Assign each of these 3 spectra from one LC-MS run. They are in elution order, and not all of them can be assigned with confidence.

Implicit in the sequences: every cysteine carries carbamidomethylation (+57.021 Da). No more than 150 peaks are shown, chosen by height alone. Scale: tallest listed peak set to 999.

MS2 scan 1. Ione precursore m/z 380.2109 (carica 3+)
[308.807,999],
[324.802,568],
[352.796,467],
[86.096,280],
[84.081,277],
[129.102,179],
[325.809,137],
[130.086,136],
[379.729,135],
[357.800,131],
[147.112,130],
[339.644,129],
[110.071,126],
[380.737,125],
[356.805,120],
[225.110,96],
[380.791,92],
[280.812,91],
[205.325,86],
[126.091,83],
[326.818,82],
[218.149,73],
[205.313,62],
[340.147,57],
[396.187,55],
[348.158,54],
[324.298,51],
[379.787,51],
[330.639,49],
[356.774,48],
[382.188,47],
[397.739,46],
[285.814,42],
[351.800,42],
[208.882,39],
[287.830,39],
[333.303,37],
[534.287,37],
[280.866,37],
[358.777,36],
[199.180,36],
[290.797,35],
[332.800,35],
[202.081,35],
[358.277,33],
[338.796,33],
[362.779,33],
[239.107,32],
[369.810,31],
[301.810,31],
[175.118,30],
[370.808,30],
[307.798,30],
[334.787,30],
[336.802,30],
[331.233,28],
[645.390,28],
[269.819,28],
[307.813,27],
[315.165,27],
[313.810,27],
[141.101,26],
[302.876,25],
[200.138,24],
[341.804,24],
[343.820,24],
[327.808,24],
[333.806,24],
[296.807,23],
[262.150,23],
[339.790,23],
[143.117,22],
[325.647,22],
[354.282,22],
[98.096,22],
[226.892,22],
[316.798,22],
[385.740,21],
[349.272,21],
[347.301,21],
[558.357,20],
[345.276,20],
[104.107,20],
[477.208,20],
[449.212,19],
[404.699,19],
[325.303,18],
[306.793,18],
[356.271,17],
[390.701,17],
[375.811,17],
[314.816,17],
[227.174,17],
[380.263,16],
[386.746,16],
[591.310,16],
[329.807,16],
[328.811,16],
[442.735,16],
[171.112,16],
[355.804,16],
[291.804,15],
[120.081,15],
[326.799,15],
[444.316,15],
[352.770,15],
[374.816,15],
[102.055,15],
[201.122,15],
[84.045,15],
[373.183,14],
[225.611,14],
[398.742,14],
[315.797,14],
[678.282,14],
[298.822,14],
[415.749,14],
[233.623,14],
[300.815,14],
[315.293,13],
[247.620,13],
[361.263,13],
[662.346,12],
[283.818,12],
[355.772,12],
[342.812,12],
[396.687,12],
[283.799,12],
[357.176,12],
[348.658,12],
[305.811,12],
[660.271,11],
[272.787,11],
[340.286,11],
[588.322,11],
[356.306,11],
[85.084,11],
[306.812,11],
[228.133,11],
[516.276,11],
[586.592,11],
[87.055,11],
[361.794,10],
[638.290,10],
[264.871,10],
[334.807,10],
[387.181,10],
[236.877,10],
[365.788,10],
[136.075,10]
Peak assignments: 147.11 = y1 +K; 218.15 = y2 +A; 331.23 = y3 +L; 444.32 = y4 +L; 558.36 = y5 +N; 645.39 = y6 +S; 357.18 = b3 +K[+42.0106]DA; 247.62 = b4²⁺ +H; 348.16 = b6²⁺ +SN; 404.70 = b7²⁺ +L; 129.10 = y1-H2O; 130.09 = y1-NH3; 200.14 = y2-H2O; 201.12 = y2-NH3; 477.21 = b4-NH3; 239.11 = b4-NH3²⁺; 678.28 = b6-NH3; 339.64 = b6-NH3²⁺; 396.19 = b7-NH3²⁺; 143.12 = a1; 84.08 = Imm-K-NH3; 86.10 = Imm-L/I; 87.06 = Imm-N; 110.07 = Imm-H; 126.09 = Imm-K(ac)-NH3; 85.08 = Imm-K-NH3 isotope; 340.15 = b6-NH3²⁺ isotope; 348.66 = b6²⁺ isotope; 396.69 = b7-NH3²⁺ isotope
Match: K[+42.0106]DAHSNLLAK, probability 0.40; or [+42.0106]-KDAHSNLLAK, probability 0.30; or something else, probability 0.30

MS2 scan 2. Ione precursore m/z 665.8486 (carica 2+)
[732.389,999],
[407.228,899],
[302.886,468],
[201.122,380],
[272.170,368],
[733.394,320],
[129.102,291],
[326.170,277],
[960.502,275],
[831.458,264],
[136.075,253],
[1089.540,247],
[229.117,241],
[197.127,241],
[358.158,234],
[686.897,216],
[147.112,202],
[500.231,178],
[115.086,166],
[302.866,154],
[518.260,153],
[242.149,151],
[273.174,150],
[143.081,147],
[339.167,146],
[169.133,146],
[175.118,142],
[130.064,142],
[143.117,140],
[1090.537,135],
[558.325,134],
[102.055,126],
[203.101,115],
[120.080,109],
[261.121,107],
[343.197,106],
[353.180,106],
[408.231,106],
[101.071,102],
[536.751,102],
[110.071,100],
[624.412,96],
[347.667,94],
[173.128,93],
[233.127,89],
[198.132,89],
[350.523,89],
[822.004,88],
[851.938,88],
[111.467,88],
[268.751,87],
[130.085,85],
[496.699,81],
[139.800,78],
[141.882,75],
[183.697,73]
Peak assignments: 147.11 = y1 +K; 407.23 = y3 +PY; 732.39 = y6 +PVE; 831.46 = y7 +V; 960.50 = y8 +Q[+0.9840]; 1089.54 = y9 +E; 143.08 = b2 +AA; 242.15 = b3 +V; 500.23 = b5 +EQ[+0.9840]; 129.10 = y1-H2O; 130.09 = y1-NH3; 518.26 = y4-H2O; 353.18 = b4-H2O; 115.09 = a2; 169.13 = internal VP-CO; 197.13 = internal VP; 201.12 = internal VE-CO; 229.12 = internal VE; 233.13 = internal PY-CO; 261.12 = internal PY; 326.17 = internal Q[+0.9840]VP; 358.16 = internal VEQ[+0.9840]; 102.06 = Imm-E; 136.08 = Imm-Y; 408.23 = y3 isotope; 733.39 = y6 isotope; 1090.54 = y9 isotope
Match: AAVEQ[+0.9840]VPVEPYK, probability 0.99
Intensity explained: 64%
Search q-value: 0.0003
Residues the ladder does not order: P7-E9, P10-Y11

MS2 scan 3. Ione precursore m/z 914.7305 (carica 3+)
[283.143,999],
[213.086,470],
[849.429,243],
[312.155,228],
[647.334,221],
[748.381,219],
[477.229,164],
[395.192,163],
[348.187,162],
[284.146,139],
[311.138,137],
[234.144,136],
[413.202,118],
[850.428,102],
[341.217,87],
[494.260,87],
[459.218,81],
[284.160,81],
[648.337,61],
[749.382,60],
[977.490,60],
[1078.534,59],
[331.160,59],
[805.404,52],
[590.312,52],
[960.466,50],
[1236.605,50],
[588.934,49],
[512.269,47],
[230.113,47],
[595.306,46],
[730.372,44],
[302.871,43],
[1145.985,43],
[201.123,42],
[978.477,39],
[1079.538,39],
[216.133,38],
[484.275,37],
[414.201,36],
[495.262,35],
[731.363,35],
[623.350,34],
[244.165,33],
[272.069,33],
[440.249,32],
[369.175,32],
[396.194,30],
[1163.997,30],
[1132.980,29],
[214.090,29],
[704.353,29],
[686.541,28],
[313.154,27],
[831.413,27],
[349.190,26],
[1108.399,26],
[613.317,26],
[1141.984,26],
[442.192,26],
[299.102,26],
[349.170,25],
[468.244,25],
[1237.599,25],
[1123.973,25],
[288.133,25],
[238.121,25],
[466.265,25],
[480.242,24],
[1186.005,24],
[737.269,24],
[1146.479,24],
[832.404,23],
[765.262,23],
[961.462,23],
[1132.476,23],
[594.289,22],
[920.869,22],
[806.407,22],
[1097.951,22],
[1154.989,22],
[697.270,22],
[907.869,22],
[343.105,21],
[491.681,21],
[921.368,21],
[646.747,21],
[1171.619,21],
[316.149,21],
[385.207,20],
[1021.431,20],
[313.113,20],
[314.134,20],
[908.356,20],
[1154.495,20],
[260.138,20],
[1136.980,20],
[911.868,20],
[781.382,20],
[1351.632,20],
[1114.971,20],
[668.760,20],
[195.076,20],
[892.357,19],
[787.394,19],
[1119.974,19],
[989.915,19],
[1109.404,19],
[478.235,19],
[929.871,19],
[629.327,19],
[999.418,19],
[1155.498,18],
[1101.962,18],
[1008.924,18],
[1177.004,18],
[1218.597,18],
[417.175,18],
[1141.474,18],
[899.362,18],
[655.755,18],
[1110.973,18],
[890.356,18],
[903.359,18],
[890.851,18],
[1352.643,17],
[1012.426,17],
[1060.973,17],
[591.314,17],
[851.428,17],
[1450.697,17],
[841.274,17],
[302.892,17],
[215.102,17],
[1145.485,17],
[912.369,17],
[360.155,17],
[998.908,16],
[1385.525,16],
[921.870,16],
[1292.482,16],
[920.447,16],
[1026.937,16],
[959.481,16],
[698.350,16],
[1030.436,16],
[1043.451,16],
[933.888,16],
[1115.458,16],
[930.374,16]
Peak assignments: 349.17 = y3 +SDK; 1186.01 = y20²⁺; 890.36 = b7; 1097.95 = b18²⁺; 331.16 = y3-H2O; 1026.94 = y18-NH3²⁺
Match: ELQDWMSDAVHMLDSYCLPTSDK selected as M+1, probability 0.25; or M[+15.9949]PSQMEHAMETMMLTFHRFAGDK, probability 0.25; or something else, probability 0.50

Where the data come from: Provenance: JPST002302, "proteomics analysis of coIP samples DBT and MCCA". The biological source of the sample is Mus musculus. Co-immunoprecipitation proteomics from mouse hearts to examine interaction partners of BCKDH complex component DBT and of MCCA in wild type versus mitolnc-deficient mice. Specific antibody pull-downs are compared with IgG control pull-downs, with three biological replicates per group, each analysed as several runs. Sample details: treatment: anti-DBT antibody pull-down. Digest: trypsin. Acquired on Q Exactive with HCD.